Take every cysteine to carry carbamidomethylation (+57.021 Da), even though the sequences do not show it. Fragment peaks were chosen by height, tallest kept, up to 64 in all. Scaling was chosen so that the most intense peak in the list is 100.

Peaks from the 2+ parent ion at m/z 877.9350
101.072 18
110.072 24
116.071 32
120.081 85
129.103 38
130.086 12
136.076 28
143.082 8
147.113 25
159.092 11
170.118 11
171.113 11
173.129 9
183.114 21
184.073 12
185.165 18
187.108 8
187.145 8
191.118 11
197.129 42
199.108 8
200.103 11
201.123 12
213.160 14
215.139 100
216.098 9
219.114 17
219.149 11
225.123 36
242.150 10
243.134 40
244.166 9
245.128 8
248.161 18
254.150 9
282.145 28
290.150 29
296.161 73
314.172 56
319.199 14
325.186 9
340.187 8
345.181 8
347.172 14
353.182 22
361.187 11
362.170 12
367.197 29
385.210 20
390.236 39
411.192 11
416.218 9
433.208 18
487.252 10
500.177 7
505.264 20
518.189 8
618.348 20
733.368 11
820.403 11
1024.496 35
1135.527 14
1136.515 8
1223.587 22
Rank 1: E(me)VAAFAQFGSDLDAATK
Posterior probability: 90%
Lower-ranked matches: -
PTMs: methylation on E1 | Calculated mass: 1753.8523 Da | Matched intensity: 68% | Bond coverage: 13 of 16 | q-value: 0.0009 | Order taken from the database: E1-V2, A6-Q7, F8-G9
Labelled peaks: 147.113 y1 +K; 248.161 y2 +T; 319.199 y3 +A; 390.236 y4 +A; 505.264 y5 +D; 618.348 y6 +L; 733.368 y7 +D; 820.403 y8 +S; 1024.496 y10 +FG; 1223.587 y12 +AQ; 243.134 b2 +E(me)V; 314.172 b3 +A; 385.210 b4 +A; 129.103 y1-H2O; 130.086 y1-NH3; 487.252 y5-H2O; 1135.527 y11-NH3; 225.123 b2-H2O; 296.161 b3-H2O; 367.197 b4-H2O; 116.071 a1; 215.139 a2; 143.082 int(AA); 171.113 int(VA); 191.118 int(AF-CO); 200.103 int(AQ); 219.114 int(AF); 242.150 int(VAA); 290.150 int(AAF); 347.172 int(FAQ); 361.187 int(AAFA); 101.072 immonium Q; 120.081 immonium F

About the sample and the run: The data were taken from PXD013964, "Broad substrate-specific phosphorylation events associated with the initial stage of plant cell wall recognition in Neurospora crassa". The sample originates from Neurospora crassa. Sample conditions: strain: FGSC 2489; genotype: wild type; medium: Vogel's salts, pre-grown on 2% sucrose; treatment: D-galacturonic acid + L-rhamnose; dose: 1 mM each; time: 2 minute. Digestion enzyme: trypsin. These spectra were measured on Q Exactive.